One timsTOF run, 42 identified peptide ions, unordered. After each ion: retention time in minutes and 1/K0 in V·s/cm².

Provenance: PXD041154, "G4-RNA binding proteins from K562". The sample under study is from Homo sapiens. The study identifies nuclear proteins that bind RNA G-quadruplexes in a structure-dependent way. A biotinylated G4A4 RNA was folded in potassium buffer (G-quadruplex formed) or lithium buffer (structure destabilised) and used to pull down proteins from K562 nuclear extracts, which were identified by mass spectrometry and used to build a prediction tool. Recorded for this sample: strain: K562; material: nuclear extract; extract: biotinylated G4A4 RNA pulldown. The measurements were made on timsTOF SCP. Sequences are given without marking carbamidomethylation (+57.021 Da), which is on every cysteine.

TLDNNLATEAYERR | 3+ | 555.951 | 20.5 min | 0.843
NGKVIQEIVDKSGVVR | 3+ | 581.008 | 23.7 min | 0.816
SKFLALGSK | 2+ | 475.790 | 17.3 min | 0.809
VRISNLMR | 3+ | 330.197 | 17.6 min | 0.693
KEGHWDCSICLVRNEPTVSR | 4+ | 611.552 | 20.2 min | 0.882
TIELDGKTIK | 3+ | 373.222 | 17.8 min | 0.726
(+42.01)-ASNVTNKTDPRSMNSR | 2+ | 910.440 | 13.0 min | 1.051
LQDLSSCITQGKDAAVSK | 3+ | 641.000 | 20.3 min | 0.897
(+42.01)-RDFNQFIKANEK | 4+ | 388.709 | 7.1 min | 0.708
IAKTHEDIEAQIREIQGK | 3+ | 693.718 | 20.6 min | 0.926
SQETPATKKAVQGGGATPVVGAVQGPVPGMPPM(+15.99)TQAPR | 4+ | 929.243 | 21.2 min | 1.068
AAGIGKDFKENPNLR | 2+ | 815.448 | 15.2 min | 1.041
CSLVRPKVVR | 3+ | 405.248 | 11.2 min | 0.754
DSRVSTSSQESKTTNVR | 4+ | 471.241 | 7.5 min | 0.757
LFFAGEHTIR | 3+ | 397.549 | 22.3 min | 0.745
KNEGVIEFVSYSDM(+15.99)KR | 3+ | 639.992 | 22.5 min | 0.918
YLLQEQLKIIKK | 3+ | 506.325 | 23.5 min | 0.766
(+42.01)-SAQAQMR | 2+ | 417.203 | 11.6 min | 0.756
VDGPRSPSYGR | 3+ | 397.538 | 10.3 min | 0.698
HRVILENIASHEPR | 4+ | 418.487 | 15.4 min | 0.753
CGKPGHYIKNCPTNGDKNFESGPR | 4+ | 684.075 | 10.9 min | 0.909
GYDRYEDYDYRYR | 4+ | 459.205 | 18.4 min | 0.736
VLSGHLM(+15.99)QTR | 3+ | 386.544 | 10.5 min | 0.722
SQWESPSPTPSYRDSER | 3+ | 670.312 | 17.0 min | 0.832
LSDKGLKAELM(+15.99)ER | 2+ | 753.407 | 16.8 min | 1.065
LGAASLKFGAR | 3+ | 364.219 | 18.9 min | 0.732
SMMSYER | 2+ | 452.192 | 15.5 min | 0.770
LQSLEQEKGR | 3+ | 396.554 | 9.8 min | 0.722
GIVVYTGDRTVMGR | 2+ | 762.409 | 20.7 min | 1.035
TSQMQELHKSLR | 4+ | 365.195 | 12.7 min | 0.676
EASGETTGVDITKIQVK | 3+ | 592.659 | 21.6 min | 0.851
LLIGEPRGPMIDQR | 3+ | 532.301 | 23.6 min | 0.827
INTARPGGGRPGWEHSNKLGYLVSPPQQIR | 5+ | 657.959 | 21.1 min | 0.949
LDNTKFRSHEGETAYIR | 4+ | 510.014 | 14.4 min | 0.823
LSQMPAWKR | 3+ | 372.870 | 17.2 min | 0.676
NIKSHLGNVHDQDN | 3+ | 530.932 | 9.3 min | 0.765
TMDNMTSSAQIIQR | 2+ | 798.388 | 21.3 min | 1.015
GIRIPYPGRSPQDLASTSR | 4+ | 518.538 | 21.9 min | 0.841
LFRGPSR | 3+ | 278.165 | 10.4 min | 0.633
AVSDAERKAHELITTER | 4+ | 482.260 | 19.0 min | 0.815
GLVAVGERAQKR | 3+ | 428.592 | 10.6 min | 0.714
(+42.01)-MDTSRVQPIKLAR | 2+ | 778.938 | 22.0 min | 1.036